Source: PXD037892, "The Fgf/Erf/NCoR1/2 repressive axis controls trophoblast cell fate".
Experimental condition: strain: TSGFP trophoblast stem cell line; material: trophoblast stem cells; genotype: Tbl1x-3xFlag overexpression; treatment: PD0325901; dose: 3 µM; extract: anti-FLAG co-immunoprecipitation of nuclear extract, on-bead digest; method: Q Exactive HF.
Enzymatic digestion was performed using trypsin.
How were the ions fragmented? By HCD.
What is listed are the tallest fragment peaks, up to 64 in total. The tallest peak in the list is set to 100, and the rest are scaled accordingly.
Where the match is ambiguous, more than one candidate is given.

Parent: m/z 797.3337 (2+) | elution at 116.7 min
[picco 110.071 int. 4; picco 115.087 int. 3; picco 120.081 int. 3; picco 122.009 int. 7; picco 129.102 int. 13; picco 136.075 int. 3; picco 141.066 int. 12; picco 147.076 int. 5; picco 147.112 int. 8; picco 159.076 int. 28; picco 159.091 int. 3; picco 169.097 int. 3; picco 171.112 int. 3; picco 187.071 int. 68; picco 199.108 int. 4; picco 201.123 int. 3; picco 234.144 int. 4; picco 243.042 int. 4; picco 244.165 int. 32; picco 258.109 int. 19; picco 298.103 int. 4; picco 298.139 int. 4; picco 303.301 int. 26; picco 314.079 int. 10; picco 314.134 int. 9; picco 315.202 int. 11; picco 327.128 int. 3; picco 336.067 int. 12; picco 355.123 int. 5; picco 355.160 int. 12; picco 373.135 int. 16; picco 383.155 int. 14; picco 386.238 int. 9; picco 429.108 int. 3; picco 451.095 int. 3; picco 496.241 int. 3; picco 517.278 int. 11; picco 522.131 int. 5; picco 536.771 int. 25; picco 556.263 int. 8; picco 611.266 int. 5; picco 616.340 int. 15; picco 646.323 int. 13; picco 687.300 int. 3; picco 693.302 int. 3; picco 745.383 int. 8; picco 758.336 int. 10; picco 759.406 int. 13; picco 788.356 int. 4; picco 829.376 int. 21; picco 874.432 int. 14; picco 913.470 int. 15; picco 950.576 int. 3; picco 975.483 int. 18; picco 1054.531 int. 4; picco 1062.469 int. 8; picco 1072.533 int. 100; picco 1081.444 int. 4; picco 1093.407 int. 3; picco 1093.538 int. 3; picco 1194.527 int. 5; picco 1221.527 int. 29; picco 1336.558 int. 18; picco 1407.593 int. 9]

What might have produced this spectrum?
GEADC(+45.99)PTDLEMAAPK (prob. 0.99)

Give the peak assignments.
147.112 y1, 244.165 y2, 315.202 y3, 386.238 y4, 517.278 y5, 646.323 y6, 759.406 y7, 874.432 y8, 975.483 y9, 1072.533 y10, 536.771 y10 2+, 1221.527 y11, 611.266 y11 2+, 1336.558 y12, 1407.593 y13, 187.071 b2, 258.109 b3, 373.135 b4, 522.131 b5, 129.102 y1-H2O, 1054.531 y10-H2O, 355.123 b4-H2O, 159.076 a2, 169.097 internal-AP, 171.112 internal-PT-CO, 199.108 internal-PT, 314.134 internal-PTD, 336.067 internal-ADC(+45.99), 556.263 internal-PTDLE, 687.300 internal-PTDLEM